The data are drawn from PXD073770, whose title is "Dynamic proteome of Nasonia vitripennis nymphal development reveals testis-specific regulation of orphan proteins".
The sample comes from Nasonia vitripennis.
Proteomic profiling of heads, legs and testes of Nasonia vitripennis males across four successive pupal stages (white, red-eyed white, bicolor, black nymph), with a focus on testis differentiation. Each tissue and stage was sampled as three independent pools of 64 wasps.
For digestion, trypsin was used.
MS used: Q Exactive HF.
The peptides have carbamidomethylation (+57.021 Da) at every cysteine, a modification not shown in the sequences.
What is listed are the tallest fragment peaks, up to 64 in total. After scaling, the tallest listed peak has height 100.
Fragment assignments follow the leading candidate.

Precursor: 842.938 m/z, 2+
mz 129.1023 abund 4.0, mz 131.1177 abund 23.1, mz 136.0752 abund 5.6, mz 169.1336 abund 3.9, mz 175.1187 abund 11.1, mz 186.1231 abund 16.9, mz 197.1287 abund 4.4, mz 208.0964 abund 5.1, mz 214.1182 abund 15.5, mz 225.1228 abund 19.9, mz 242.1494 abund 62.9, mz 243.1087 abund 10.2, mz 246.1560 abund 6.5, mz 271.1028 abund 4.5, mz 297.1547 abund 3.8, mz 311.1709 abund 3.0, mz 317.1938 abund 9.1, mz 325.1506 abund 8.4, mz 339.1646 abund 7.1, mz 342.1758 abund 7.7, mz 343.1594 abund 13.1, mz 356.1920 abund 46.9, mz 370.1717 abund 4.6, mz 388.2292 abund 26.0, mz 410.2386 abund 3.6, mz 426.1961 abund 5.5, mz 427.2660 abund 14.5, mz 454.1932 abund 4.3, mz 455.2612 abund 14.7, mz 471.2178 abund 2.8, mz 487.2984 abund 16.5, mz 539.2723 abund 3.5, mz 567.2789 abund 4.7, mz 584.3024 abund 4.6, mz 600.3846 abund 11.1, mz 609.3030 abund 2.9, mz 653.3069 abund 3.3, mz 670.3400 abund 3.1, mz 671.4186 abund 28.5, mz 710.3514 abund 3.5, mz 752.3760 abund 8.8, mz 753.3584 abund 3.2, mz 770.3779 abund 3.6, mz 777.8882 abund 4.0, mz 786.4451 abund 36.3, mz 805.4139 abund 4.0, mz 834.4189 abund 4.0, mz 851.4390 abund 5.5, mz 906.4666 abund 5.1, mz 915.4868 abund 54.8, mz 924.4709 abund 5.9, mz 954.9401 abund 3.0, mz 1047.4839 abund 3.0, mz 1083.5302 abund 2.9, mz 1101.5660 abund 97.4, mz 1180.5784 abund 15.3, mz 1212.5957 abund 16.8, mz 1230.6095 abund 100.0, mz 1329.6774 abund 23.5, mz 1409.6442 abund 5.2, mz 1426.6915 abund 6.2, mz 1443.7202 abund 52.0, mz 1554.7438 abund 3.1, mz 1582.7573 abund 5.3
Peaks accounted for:
175.1187  y(1)
246.1560  y(2)
317.1938  y(3)
388.2292  y(4)
487.2984  y(5)
600.3846  y(6)
671.4186  y(7)
786.4451  y(8)
915.4868  y(9)
1101.5660  y(10)
1230.6095  y(11)
1329.6774  y(12)
1443.7202  y(13)
242.1494  b(2)
356.1920  b(3)
455.2612  b(4)
584.3024  b(5)
770.3779  b(6)
1212.5957  y(11)-H2O
1426.6915  y(13)-NH3
1554.7438  y(14)-NH3
225.1228  b(2)-NH3
339.1646  b(3)-NH3
567.2789  b(5)-NH3
752.3760  b(6)-H2O
753.3584  b(6)-NH3
427.2660  a(4)
834.4189  parent-NH3++
186.1231  internal NV-CO
214.1182  internal NV
243.1087  internal QN
325.1506  internal NVE-H2O
342.1758  internal QNV
343.1594  internal NVE
471.2178  internal QNVE
Call: LQNVEWEDALVAAAR
How sure: almost certain, 99%
Alternatives: none
PTMs: none
Molecular formula: C74H117N21O24
Explained intensity: 84%
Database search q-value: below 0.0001
Observed mass: 1683.861 Da